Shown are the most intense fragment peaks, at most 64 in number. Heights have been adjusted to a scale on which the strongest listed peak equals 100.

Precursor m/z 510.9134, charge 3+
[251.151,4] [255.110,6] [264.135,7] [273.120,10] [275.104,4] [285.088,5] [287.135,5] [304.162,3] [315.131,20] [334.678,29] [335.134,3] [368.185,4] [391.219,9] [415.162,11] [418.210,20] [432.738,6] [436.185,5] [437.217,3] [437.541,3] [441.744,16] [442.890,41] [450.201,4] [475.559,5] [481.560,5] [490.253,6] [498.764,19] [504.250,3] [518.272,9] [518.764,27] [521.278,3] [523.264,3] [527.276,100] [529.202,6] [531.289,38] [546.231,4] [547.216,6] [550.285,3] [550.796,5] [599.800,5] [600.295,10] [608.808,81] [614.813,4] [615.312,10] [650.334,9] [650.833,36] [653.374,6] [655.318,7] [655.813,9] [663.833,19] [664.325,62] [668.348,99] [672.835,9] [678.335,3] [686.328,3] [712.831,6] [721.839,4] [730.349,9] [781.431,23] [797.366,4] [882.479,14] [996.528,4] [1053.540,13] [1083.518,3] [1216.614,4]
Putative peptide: ADQYGNTIHLNER
Match confidence: 99%
PTMs: none | Elemental formula: C64H99N21O23 | Error: -2.5 ppm | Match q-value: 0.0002 | Organism: Myxococcus xanthus | Observed mass: 1529.718 Da | Cleavage: one end was not made by the enzyme | Residues the ladder does not order: L10-N11, E12-R13
Peak annotations:
251.151 internal-IH
255.110 internal-GNT-H2O
273.120 internal-GNT
287.135 a3
304.162 y2
315.131 b3
334.678 y5^2+
335.134 internal-YGN
391.219 y6^2+
432.738 y7-H2O^2+
436.185 internal-YGNT
441.744 y7^2+
490.253 y8-NH3^2+
498.764 y8^2+
518.272 y9-H2O^2+
518.764 y9-NH3^2+
527.276 y9^2+
531.289 y4
599.800 y10-H2O^2+
600.295 y10-NH3^2+
608.808 y10^2+
650.334 y5-H2O
663.833 y11-H2O^2+
664.325 y11-NH3^2+
668.348 y5
672.835 y11^2+
721.839 y12-NH3^2+
730.349 y12^2+
781.431 y6
882.479 y7
996.528 y8
1053.540 y9
1216.614 y10

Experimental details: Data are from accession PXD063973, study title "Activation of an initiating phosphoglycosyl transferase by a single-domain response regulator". The sample was obtained from Myxococcus xanthus DK 1622. Recorded for this sample: strain: DK1622 background; material: cells. Digestion enzyme: trypsin. MS2 spectra: HCD, acquired on Orbitrap Exploris 480.